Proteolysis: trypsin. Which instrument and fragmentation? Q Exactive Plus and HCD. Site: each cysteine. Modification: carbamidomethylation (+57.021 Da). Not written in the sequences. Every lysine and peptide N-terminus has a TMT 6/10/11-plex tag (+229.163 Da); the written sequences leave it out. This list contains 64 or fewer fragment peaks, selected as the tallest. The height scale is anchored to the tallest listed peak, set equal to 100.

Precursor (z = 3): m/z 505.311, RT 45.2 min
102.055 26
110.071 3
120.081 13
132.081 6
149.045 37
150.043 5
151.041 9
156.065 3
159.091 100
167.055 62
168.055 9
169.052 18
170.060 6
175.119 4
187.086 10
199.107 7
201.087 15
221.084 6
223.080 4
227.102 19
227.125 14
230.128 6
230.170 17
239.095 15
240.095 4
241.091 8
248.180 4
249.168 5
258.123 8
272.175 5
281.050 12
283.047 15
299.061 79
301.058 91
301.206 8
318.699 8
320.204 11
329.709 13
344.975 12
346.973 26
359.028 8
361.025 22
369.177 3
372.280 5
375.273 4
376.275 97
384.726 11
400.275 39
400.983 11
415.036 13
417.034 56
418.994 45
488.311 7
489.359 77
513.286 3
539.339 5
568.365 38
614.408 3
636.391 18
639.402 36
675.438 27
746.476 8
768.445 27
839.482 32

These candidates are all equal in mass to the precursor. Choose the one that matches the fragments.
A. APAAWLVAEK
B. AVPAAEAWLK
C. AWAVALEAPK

AVPAAEAWLK, candidate B. The b and y ions that match come to 3 for A, 10 for B and 2 for C.

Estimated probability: 0.99
Peak assignments:
376.275: y1
489.359: y2
675.438: y3
746.476: y4
301.206: b1
400.275: b2
568.365: b4
639.402: b5
768.445: b6
839.482: b7
329.709: y3-NH3++
372.280: a2
369.177: internal PAAE
102.055: E immonium
159.091: W immonium
230.170: whole tag